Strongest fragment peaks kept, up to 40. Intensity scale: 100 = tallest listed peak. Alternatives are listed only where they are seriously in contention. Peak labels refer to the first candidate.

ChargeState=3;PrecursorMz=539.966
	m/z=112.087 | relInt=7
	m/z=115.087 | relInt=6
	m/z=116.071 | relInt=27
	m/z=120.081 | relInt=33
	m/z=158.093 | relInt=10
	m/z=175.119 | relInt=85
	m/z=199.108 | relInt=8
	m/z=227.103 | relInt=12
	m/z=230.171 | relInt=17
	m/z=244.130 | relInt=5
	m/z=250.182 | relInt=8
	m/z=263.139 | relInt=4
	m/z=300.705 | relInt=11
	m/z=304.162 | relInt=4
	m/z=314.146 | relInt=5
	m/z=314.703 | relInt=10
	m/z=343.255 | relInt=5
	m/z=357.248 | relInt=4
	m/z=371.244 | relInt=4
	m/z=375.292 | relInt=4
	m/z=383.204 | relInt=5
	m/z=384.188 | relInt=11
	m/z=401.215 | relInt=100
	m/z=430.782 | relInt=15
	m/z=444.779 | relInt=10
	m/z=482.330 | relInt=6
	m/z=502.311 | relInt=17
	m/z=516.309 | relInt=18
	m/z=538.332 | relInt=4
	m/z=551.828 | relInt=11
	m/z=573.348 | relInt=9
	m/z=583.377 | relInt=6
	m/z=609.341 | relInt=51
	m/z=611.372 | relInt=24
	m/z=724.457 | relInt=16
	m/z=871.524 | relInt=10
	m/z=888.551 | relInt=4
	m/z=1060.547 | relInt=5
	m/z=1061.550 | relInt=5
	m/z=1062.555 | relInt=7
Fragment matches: y1 +R at 175.119; y2 +E at 304.162; y3 +P at 401.215; b1 +[+229.1629]-L at 343.255; b2++ +R at 250.182; b3++ +E at 314.703; b4++ +L at 371.244; b5 +F at 888.551; b5++ at 444.779; b6++ +E[+14.0157] at 516.309; b7++ +A at 551.828; b8++ +D at 609.341; y1-NH3 at 158.093; y3-H2O at 383.204; y3-NH3 at 384.188; b2-NH3 at 482.330; b3-NH3 at 611.372; b4-NH3 at 724.457; b5-NH3 at 871.524; int PE-CO at 199.108; int PE at 227.103; imm(R-NH3) at 112.087; imm(F) at 120.081; intact tag at 230.171
Candidate: [+229.1629]-LRELFE[+14.0157]ADPER, probability 90%
Molecular formula: C69[13C]4H117N18[15N]O22
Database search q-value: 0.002
Observed mass: 1616.876 Da
Order taken from the database: none

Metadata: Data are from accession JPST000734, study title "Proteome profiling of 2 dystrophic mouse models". In terms of species, the sample is from Mus musculus. The sample: strain: C57BL/6 background; material: tibialis anterior muscle; health: mixed: healthy and Duchenne muscular dystrophy models; time: 16 weeks of age; multiplexed genotypes: wild type, mdx, mdx52 (3 mice each); fraction: IEF fraction 62. Digest: trypsin. Data were collected with HCD fragmentation on Q Exactive.